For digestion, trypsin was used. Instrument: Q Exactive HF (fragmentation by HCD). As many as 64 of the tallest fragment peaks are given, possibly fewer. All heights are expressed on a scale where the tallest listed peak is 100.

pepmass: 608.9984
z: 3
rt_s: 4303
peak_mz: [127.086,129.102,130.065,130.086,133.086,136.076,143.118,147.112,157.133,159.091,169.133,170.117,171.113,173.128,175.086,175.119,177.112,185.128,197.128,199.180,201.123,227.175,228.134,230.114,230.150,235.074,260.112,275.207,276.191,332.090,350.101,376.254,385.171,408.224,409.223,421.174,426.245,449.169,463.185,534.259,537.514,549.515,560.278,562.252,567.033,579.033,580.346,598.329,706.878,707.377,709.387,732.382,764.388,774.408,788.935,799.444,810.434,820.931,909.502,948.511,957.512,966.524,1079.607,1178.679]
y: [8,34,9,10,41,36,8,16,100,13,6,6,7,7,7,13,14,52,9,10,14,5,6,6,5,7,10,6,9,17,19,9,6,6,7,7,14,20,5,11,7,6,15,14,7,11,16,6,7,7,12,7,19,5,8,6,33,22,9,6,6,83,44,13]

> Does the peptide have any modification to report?
Yes, the peptide has deamidation on N4 and oxidation on M6.

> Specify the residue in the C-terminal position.
That is lysine (K).

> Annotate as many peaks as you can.
- y1, 147.112
- y2, 275.207
- y3, 376.254
- y5, 580.346
- y6, 709.387
- y7, 810.434
- y8, 909.502
- y9, 966.524
- y10, 1079.607
- y11, 1178.679
- y13 2+, 706.878
- y14 2+, 764.388
- y15 2+, 820.931
- b2, 185.128
- y1-H2O, 129.102
- y1-NH3, 130.086
- y9-H2O, 948.511
- y15-CH4SO 2+, 788.935
- a2, 157.133
- int IG-CO, 143.118
- int IG, 171.113
- int VT-CO, 173.128
- int LL-CO, 199.180
- int VT, 201.123
- int LL, 227.175
- int TK, 230.150
- int SM(+15.99), 235.074
- int N(+0.98)SM(+15.99)-H2O, 332.090
- int N(+0.98)SM(+15.99), 350.101
- int N(+0.98)SM(+15.99)V, 449.169
- int LN(+0.98)SM(+15.99), 463.185
- y13 2+ iso1, 707.377

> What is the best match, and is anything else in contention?
  ALLN(+0.98)SM(+15.99)VIGVTEGFTKK - 0.98

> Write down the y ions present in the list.
y1, y2, y3, y5, y6, y7, y8, y9, y10, y11, y13, y14 and y15.

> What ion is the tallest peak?
The ion a2 accounts for m/z 157.133: the first 2 residues (AL), charge 1+, minus CO.

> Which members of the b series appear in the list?
b2.